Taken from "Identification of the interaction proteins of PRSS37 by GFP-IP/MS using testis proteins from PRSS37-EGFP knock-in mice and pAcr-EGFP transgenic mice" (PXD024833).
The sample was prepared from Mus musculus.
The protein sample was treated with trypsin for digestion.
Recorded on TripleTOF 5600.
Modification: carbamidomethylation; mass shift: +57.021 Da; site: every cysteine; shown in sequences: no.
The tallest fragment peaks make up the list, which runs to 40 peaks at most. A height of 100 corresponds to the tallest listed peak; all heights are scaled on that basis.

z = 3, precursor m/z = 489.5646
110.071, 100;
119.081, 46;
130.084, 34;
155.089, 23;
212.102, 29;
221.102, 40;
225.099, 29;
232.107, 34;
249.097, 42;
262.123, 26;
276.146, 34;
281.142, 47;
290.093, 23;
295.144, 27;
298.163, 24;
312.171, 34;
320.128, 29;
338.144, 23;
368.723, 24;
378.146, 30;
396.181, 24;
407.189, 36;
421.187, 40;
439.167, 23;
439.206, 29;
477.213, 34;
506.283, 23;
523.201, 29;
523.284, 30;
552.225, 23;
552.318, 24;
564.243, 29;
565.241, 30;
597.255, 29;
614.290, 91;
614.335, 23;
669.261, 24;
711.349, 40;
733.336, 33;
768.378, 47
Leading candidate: AEHTLM(ox)GPGGSTHR (fairly high)
Chemical formula: C59H95N21O21S
Error: -0.8 ppm
Explained intensity: 27%
Bond coverage: 4 of 13
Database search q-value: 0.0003
Source protein: ARF GTPase-activating protein GIT1 (Git1, Q68FF6)
Taxon: Mus musculus
Observed mass: 1465.672 Da
Residues the ladder does not order: A1-H3, T4-M6, G9-R14
Marked peaks:
614.290	y6
711.349	y7
768.378	y8
338.144	b3
421.187	b4-H2O
212.102	GPG internal
110.071	imm H